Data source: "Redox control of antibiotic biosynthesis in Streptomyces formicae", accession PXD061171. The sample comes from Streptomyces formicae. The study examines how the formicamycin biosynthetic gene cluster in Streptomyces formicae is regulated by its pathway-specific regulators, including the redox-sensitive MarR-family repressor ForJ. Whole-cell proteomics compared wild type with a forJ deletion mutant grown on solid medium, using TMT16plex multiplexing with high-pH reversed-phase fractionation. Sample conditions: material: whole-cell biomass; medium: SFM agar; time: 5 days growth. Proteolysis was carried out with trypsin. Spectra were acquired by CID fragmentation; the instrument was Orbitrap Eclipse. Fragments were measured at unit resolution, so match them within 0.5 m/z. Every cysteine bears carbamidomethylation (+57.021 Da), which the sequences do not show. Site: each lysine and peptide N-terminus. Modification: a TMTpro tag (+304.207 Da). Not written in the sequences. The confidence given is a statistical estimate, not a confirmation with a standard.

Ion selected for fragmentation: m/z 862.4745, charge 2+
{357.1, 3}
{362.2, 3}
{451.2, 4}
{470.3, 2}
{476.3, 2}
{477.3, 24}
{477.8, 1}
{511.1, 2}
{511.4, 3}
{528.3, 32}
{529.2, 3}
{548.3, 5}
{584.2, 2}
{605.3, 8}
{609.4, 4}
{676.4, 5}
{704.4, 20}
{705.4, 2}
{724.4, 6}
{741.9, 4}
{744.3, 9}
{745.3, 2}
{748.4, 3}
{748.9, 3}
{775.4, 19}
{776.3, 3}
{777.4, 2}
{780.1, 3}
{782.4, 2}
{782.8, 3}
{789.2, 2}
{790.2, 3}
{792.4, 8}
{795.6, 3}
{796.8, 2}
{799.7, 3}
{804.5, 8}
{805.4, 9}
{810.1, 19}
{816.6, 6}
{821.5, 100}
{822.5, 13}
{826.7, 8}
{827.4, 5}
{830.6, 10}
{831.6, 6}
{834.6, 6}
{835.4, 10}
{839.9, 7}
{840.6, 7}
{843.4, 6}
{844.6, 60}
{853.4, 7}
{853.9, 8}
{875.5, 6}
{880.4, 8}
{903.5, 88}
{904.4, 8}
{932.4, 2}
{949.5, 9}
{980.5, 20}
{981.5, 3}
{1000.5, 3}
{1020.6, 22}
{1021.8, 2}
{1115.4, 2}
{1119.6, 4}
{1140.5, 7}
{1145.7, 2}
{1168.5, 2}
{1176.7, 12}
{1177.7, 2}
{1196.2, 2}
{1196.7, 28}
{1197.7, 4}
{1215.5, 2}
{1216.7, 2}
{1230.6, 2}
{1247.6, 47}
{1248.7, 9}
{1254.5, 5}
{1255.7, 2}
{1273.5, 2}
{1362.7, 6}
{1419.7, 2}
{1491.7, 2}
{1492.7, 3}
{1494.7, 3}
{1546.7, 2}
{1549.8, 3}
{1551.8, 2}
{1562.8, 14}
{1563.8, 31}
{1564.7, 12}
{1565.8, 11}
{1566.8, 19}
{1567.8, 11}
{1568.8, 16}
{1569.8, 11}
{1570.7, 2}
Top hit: GDAGVAQPPVPQQR - 99%
PTMs: only the fixed ones
Chemical formula: C68[13C]7H123N21[15N]2O23
Error: +0.4 ppm
Matched intensity: 54%
Species: Streptomyces formicae
Measured neutral mass: 1722.934 Da
Order not fixed by the main ion series: P9-V10, P11-Q13
Identified fragments:
528.3  y4
724.4  y6
821.5  y7
949.5  y8
1020.6  y9
1119.6  y10
1176.7  y11
1247.6  y12
1362.7  y13
362.2  b1
477.3  b2
548.3  b3
605.3  b4
704.4  b5
775.4  b6
903.5  b7
1000.5  b8
1196.7  b10
1549.8  b13
609.4  y5-H2O
804.5  y7-NH3
1230.6  y12-NH3
676.4  a5
875.5  a7
853.4  parent-H2O^2
529.2  y4 M+1
705.4  b5 M+1
776.3  b6 M+1
822.5  y7 M+1
904.4  b7 M+1
1177.7  y11 M+1
1197.7  b10 M+1
1248.7  y12 M+1